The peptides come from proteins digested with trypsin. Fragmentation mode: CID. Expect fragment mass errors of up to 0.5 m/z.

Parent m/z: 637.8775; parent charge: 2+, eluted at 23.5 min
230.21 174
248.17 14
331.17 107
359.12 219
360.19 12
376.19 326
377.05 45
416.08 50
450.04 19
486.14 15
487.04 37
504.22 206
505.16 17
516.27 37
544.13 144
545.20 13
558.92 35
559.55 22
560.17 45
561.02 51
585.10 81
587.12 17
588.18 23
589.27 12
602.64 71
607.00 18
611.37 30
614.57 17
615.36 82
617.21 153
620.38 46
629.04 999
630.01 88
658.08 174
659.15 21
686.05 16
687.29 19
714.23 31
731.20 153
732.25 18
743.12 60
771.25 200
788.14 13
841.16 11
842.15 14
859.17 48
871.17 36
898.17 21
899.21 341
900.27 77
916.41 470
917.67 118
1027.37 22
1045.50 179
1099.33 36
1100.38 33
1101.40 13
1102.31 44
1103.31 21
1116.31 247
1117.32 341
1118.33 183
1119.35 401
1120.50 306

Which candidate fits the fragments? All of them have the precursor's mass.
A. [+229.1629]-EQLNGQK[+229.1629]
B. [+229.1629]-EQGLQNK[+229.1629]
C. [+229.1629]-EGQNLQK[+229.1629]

C, namely [+229.1629]-EGQNLQK[+229.1629].

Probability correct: 0.99
Fragment assignments: a1 at 331.17, b1 at 359.12, b1 isotope at 360.19, y1 at 376.19, y1 isotope at 377.05, b2 at 416.08, y2-NH3 at 487.04, y2 at 504.22, y2 isotope at 505.16, a3 at 516.27, b3 at 544.13, b3 isotope at 545.20, y3 at 617.21, p-H2O^2+ at 629.04, b4 at 658.08, b4 isotope at 659.15, y4-NH3 at 714.23, y4 at 731.20, y4 isotope at 732.25, b5 at 771.25, b6 at 899.21, b6 isotope at 900.27, y6 at 916.41